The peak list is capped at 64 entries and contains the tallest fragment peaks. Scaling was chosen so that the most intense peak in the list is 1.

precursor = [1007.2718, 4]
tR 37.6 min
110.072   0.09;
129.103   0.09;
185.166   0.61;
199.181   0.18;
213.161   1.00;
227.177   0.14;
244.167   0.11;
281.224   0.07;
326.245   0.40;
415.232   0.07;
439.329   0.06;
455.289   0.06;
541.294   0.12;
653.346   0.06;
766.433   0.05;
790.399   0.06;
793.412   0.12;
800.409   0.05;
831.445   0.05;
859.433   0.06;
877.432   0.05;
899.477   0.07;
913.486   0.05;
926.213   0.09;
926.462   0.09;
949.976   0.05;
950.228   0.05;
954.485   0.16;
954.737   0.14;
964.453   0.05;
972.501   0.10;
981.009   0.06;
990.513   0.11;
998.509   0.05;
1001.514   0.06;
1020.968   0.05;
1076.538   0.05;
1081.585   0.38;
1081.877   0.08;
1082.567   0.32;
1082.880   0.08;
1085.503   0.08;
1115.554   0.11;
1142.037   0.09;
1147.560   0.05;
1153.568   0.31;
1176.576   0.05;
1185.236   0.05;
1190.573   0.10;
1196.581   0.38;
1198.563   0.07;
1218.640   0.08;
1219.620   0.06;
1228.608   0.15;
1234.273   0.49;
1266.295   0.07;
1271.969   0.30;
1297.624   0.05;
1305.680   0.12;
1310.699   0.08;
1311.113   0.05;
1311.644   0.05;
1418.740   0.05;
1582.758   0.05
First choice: VLILENTYQTTERDEFIYHELISHPALFTHGNPK
ID confidence: 99%
Calculated monoisotopic mass: 4025.0323 Da
Precursor mass error: +6.4 ppm
Protein's organism: Methanococcus maripaludis
Neutral mass: 4025.058 Da
Order not fixed by the main ion series: V1-L2, Y8-I17, H19-E20, P25-A26, T29-H30, G31-N32, P33-K34
Identified fragments: b2 = 213.16, a2 = 185.17, y31^3+ = 1234.27, b3 = 326.25, y30^3+ = 1196.58, y10 = 1081.59, y29^3+ = 1153.57, y32^3+ = 1271.97, internal LI-CO = 199.18, internal LI = 227.18, y12 = 1305.68, y10^2+ = 541.29, y28^3+ = 1115.55, y2 = 244.17, y17-NH3^2+ = 972.50, y1-H2O = 129.10, immonium H = 110.07, y11 = 1218.64, y27^3+ = 1081.88, y16^2+ = 899.48, y4 = 415.23, b4 = 439.33, y17^2+ = 981.01, y6 = 653.35, y7 = 800.41, y8 = 913.49, y14^2+ = 766.43

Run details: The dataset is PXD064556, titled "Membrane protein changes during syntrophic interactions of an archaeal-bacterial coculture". The study's record names Nitratidesulfovibrio vulgaris str. Hildenborough and Methanococcus maripaludis S2. Sample conditions: material: whole cells; medium: CCMA medium, anaerobic, 37 °C; time: stationary phase. Enzymatic digestion was performed using trypsin. Spectra were recorded on Orbitrap Exploris 480 using HCD fragmentation.